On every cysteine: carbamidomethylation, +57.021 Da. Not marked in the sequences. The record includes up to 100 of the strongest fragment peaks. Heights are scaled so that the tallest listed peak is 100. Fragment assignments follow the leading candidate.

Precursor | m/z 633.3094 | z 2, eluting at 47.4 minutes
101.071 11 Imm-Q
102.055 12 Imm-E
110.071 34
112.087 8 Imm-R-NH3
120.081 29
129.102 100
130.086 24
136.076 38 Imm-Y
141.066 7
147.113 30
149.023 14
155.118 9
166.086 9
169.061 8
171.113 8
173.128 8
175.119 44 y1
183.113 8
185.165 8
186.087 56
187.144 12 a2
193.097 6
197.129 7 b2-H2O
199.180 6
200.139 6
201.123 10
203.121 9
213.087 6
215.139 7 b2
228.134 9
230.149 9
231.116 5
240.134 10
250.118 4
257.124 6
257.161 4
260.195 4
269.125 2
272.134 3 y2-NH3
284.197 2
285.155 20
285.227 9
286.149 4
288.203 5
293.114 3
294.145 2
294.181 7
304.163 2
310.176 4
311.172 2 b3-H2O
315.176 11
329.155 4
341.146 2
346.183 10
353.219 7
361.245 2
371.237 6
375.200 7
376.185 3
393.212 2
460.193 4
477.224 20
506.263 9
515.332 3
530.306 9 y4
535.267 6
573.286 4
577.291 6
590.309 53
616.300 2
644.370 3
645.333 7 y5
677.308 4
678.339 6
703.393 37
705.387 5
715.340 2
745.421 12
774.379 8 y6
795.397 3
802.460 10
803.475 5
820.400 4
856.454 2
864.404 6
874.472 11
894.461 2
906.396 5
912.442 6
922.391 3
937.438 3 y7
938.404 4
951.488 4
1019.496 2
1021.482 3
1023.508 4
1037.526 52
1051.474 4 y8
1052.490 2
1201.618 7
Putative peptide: LTNYEDLQNR
Conf.: 0.90
Mods: none
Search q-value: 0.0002
Protein's organism: Schistosoma mansoni
Measured neutral mass: 1264.604 Da
Probably co-isolated: TKYETELNLR/2 at m/z 633.84, with 230.149 = b2; 288.203 = y2; 393.212 = b3; 515.332 = y4; 644.370 = y5; 745.421 = y6; 1037.526 = y8

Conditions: Source organism: Schistosoma mansoni. Experimental condition: material: male posterior third (back end); time: adult, 45 days after mouse infection; sex: male. Protein digestion was performed with trypsin.